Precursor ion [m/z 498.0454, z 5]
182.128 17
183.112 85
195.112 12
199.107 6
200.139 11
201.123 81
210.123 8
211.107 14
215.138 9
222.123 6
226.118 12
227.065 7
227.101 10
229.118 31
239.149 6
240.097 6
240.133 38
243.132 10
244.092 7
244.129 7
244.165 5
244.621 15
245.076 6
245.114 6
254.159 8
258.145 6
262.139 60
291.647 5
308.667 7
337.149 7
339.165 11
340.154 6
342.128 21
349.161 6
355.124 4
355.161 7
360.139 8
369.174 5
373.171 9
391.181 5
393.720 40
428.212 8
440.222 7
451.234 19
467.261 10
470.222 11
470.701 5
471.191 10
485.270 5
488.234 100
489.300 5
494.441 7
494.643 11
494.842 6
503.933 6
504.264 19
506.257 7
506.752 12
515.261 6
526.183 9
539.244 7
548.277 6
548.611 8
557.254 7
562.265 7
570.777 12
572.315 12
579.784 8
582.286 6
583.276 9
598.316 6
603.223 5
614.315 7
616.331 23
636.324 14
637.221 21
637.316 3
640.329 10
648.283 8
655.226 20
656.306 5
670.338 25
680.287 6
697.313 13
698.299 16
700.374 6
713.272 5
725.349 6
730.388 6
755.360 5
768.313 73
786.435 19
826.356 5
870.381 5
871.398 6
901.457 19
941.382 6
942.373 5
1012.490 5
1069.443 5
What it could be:
#1 QVEKN(+0.98)DEDQKIEQDGIKPEDK	likely, 65%
#2 Q(+0.98)VEKNDEDQKIEQDGIKPEDK	unlikely, 20%
#3 QVEKNDEDQKIEQDGIKPEDK with an M+1 precursor	unlikely, 10%
Explained peaks for the first candidate: [(488.23, "y4"), (201.12, "int VE-CO"), (262.14, "y2"), (393.72, "y7++"), (240.13, "int EK-H2O"), (229.12, "int VE"), (616.33, "y5"), (342.13, "int PED"), (901.46, "y8"), (451.23, "y8++"), (786.44, "y7"), (698.30, "b6-NH3"), (244.62, "y4++"), (636.32, "y11++"), (211.11, "b2-NH3"), (697.31, "b6-H2O"), (570.78, "y10-H2O++"), (506.75, "y9-NH3++"), (200.14, "a2"), (470.22, "y4-H2O"), (494.64, "precursor-NH3^5"), (339.17, "b3-H2O"), (227.10, "int PE"), (243.13, "int IE"), (471.19, "b8-H2O++"), (215.14, "int IE-CO"), (583.28, "b5-NH3"), (373.17, "y3-H2O"), (579.78, "y10++"), (548.61, "y14+++ isotope"), (210.12, "b2-H2O"), (227.07, "int DE-H2O"), (244.09, "int DQ"), (506.26, "y9-H2O++"), (494.44, "precursor-H2O^5"), (244.13, "y2-H2O"), (308.67, "y5++"), (582.29, "b5-H2O"), (258.15, "int EK"), (515.26, "y9++"), (941.38, "b8-H2O"), (199.11, "int PE-CO"), (598.32, "y5-H2O"), (340.15, "b3-NH3"), (494.84, "precursor-NH3^5 isotope"), (349.16, "b6-H2O++"), (245.08, "int DE"), (700.37, "y12++"), (548.28, "y14+++"), (245.11, "y2-NH3"), (291.65, "b5-H2O++"), (485.27, "b4"), (1012.49, "y9-NH3"), (1069.44, "b9-H2O"), (391.18, "y3"), (942.37, "b8-NH3"), (656.31, "b11-NH3++"), (826.36, "b7-H2O"), (870.38, "b15-H2O++")]

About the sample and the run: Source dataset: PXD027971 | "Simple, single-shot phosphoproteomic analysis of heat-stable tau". Species in the dataset: Macaca mulatta and Rattus norvegicus. Experimental condition: material: dorsolateral prefrontal cortex; time: 19.5 years of age; age group: aged, low tau phosphorylation; extract: heat-stable fraction, TiO2 phosphopeptide enrichment. The digestion used trypsin. Instrument of acquisition: Q Exactive.